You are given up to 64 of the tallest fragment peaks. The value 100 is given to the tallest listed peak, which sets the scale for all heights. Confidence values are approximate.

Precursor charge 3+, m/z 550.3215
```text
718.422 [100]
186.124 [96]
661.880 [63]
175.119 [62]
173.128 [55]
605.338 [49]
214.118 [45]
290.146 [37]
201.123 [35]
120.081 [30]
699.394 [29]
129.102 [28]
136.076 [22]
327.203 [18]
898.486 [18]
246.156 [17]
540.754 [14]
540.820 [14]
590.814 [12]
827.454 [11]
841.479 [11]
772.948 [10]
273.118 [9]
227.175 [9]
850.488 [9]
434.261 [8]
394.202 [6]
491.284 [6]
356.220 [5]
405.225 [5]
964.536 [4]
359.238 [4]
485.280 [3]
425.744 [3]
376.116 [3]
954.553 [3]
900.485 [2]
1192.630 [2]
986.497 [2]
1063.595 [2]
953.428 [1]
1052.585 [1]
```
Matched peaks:
175.119,y1
186.124,a2
214.118,b2
227.175,LI internal
327.203,b3
356.220,LIE internal
425.744,y7-NH3++
434.261,y7++
491.284,y8++
540.820,y9++
605.338,y10++
661.880,y11++
718.422,y12++
850.488,y7-NH3
964.536,y8-NH3
1063.595,y9-NH3
Suggested sequence: NVLIEVNPQTRIPR - near certain, 99%
Chemical formula: C72H125N23O21 | Precursor error: +0.4 ppm | Intensity explained: 57% | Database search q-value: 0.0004 | Species: Mus musculus
Looks chimeric with: SLAQGPWIAR (2+, m/z 549.81): b2 201.123, y2 246.156, y3 359.238, y6 699.394, y7 827.454, y8 898.486

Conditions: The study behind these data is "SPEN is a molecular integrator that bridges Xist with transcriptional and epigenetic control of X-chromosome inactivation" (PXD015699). The biological source of the sample is Mus musculus. Digestion protease: trypsin. Recorded with HCD fragmentation (instrument: Q Exactive HF-X).